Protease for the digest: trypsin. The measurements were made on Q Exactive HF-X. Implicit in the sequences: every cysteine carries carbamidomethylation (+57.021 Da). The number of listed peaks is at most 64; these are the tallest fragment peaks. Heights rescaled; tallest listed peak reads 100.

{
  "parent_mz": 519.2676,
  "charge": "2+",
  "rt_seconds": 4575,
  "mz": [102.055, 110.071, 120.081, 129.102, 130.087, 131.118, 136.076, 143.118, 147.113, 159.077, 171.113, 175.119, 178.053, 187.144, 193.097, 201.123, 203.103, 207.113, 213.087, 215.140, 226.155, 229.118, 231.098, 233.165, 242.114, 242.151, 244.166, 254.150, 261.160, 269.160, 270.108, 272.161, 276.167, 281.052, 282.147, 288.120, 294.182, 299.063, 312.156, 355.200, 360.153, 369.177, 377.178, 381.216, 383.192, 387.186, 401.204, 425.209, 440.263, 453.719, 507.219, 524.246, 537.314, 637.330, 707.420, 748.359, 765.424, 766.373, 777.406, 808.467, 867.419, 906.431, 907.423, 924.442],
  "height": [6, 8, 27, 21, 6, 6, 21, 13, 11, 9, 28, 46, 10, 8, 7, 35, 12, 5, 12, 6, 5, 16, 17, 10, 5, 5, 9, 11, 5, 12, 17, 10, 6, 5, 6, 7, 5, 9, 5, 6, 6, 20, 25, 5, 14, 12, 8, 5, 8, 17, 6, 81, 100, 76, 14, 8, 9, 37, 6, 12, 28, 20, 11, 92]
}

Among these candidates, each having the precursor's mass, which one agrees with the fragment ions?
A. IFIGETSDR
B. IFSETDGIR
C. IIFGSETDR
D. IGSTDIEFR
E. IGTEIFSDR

E

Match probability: 99%
Annotated peaks: 924.442 [y(8)], 524.246 [y(4)], 637.330 [y(5)], 175.119 [y(1)], 766.373 [y(6)], 867.419 [y(7)], 171.113 [b(2)], 120.081 [Imm-F], 377.178 [y(3)], 906.431 [y(8)-H2O], 270.108 [int GTE-H2O], 453.719 [y(8)-H2O^2], 231.098 [int TE], 383.192 [b(4)-H2O], 143.118 [a(2)], 203.103 [int TE-CO], 213.087 [int TE-H2O], 254.150 [b(3)-H2O], 907.423 [y(8)-NH3], 272.161 [b(3)], 233.165 [int IF-CO], 159.077 [int GT], 244.166 [a(3)], 748.359 [y(6)-H2O], 401.204 [b(4)], 288.120 [int GTE], 102.055 [Imm-E], 507.219 [y(4)-NH3], 360.153 [y(3)-NH3], 261.160 [int IF], 425.209 [y(7)-H2O^2]